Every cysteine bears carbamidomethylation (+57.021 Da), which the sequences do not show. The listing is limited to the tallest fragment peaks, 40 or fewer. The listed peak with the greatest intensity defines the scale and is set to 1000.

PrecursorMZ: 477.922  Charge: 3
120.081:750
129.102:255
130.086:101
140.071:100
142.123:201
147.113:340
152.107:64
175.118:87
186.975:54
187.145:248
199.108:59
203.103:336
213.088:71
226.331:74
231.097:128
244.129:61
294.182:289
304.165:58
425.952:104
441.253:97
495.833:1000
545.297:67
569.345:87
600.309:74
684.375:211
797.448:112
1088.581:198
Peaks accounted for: immonium F (120.081), y1-H2O (129.102), y1-NH3 (130.086), y1 (147.113), a2 (187.145), int. TE-CO (203.103), int. TE-H2O (213.088), int. TE (231.097), int. DK (244.129), y2 (294.182), y3 (441.253), y4 (569.345), y10-H2O++ (600.309), y5 (684.375), y6 (797.448), y9 (1088.581)
Rank 1: LTEGSFLDKFFK [very high, 99%]
Elemental formula: C69H102N14O19
Calculated mass: 1430.7446 Da
Backbone bonds with an ion: 7 of 11
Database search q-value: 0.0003
Protein: Ubiquitin carboxyl-terminal hydrolase (LOC101249374, A0A3Q7HQP8)
Position in protein: 117-128
Taxon: Solanum lycopersicum
Precursor neutral mass: 1430.744 Da
Order not fixed by the main ion series: L1-E3, G4-F6

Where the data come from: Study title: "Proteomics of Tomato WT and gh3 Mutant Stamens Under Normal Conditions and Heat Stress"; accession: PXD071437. The sample originates from Solanum lycopersicum. Conditions of this sample: strain: Micro-Tom; material: stamens from 10 mm floral buds. Proteins were digested with trypsin. Data acquired on Q Exactive.